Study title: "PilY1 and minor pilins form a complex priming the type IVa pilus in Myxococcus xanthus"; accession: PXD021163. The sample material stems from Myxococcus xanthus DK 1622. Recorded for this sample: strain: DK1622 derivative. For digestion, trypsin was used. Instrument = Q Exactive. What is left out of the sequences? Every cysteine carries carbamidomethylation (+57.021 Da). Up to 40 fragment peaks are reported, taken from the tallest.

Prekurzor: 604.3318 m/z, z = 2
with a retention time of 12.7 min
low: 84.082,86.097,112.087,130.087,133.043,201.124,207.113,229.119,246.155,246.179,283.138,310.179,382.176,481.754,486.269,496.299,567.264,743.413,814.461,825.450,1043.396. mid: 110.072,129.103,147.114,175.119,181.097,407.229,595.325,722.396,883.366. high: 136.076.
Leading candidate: EVTRPEIHAR
How sure: 0.99
Could also be: none
Modified residues: none
Elemental formula: C51H86N18O16
Error: +1.8 ppm
Intensity explained: 35%
Cleavages seen: 6 of 9
From protein: Kinase, pfkB family (MXAN_3720, Q1D617)
Protein positions: 281-290
Organism: Myxococcus xanthus
Observed mass: 1206.649 Da
Residues the ladder does not order: E1-V2, T3-R4, P5-E6
Peak labels: y1 +R = 175.12, y2 +A = 246.16, y4 +IH = 496.30, y6 +PE = 722.40, b2 +EV = 229.12, b4 +TR = 486.27, b7 +PEI = 825.45, b8(2+) +H = 481.75, a2 = 201.12, precursor-H2O(2+) = 595.33, imm. L/I = 86.10, imm. H = 110.07, imm. R-NH3 = 112.09